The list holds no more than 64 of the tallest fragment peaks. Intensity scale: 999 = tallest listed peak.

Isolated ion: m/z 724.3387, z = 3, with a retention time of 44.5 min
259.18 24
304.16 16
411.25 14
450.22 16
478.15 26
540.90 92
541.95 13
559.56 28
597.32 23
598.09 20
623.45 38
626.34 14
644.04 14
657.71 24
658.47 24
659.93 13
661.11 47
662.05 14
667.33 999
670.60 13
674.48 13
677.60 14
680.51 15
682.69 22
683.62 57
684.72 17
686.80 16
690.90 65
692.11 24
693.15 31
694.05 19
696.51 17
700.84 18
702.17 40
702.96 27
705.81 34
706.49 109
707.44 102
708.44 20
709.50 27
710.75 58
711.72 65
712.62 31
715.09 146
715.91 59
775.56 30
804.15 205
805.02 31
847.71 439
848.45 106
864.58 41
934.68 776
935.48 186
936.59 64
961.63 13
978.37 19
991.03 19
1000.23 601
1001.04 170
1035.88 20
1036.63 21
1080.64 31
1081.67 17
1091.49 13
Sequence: TAMC[Propionamide]SGEGGILPEEKEASYK (near certain)
Mods: propionamide on C4; Chemical formula: C91H147N23O34S2; Monoisotopic mass: 2169.9922 Da; Mass error: +0.9 ppm; Cleavages seen: 7 of 19; Taxon: Clostridioides difficile; Observed mass: 2169.994 Da; Residues the ladder does not order: T1-A2, E7-G8, G9-L11, P12-K20
Ions assigned: {"1080.64": "y9", "540.90": "y9++", "682.69": "y12++", "775.56": "y14++", "804.15": "y15++", "847.71": "y16++", "934.68": "y17++", "1000.23": "y18++", "667.33": "y18+++", "478.15": "b4", "715.09": "b14-H2O++", "1081.67": "y9 M+1"}

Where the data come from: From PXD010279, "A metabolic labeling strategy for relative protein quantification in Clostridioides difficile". Taxon: Clostridioides difficile 630. The sample: strain: 630Δerm; material: cells; extract: cytosolic protein fraction; medium: brain heart infusion (BHI) complex medium; time: late exponential phase; internal standard: 15N-labelled cells grown on 15N-CDCM. The peptides result from digestion with trypsin. Run on LTQ Orbitrap Velos, fragmented with CID. Fragments were measured at unit resolution, so match them within 0.5 m/z.